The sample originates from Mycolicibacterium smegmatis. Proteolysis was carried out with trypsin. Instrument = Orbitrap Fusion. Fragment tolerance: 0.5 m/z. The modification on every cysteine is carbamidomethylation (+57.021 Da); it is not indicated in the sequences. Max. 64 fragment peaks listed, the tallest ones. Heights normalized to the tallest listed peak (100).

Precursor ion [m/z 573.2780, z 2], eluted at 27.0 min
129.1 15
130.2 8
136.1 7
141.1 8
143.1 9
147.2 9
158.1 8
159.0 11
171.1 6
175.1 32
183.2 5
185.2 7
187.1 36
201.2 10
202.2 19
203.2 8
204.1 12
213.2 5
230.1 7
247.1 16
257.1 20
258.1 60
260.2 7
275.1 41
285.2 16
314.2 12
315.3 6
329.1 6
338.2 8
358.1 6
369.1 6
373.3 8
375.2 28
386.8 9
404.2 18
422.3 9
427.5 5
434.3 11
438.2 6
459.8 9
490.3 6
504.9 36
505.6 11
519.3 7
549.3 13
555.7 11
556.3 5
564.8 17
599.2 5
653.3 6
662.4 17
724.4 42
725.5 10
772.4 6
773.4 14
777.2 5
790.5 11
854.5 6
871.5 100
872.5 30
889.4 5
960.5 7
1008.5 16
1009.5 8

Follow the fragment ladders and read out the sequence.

The precursor m/z of 573.2780 at charge 2+ translates to a neutral mass of 1144.541 Da.

y-ion series, C-terminus onward, starting at 19.018 (water plus a proton):
y1 175.1: +156.1 = R
y3 375.2: +200.1 = a mass that would fit A + E, or L/I + S, or T + V
y4 490.3: +115.1 = D
y5 653.3: +163.0 = Y
y6 724.4: +71.1 = A
y7 871.5: +147.1 = F
y8 1008.5: +137.0 = H
MH+ exceeds the last y ion by 137.0, corresponding to H

b series, N-terminal residue first, counted from a proton (1.007):
b2 275.1: +274.1 = a mass that would fit C(+57.02) + N, or H + H
b3 422.3: +147.2 = F

These singly charged ions give only part of the sequence: HHFAYD[gap 200.1]R.

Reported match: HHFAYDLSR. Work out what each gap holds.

LS weighs 200.116, for the gap of 200.1.
The peptide's calculated mass is 1144.541 Da.

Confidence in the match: high, 99%
Fragment matches:
* 136.1 = Y immonium
* 158.1 = y1-NH3+
* 175.1 = y1+
* 247.1 = a2+
* 257.1 = b2-H2O+
* 275.1 = b2+
* 358.1 = y3-NH3+
* 375.2 = y3+
* 404.2 = b3-H2O+
* 422.3 = b3+
* 490.3 = y4+
* 504.9 = y8++
* 653.3 = y5+
* 724.4 = y6+
* 725.5 = y6+ M+1
* 854.5 = y7-NH3+
* 871.5 = y7+
* 872.5 = y7+ M+1
* 1008.5 = y8+
* 1009.5 = y8+ M+1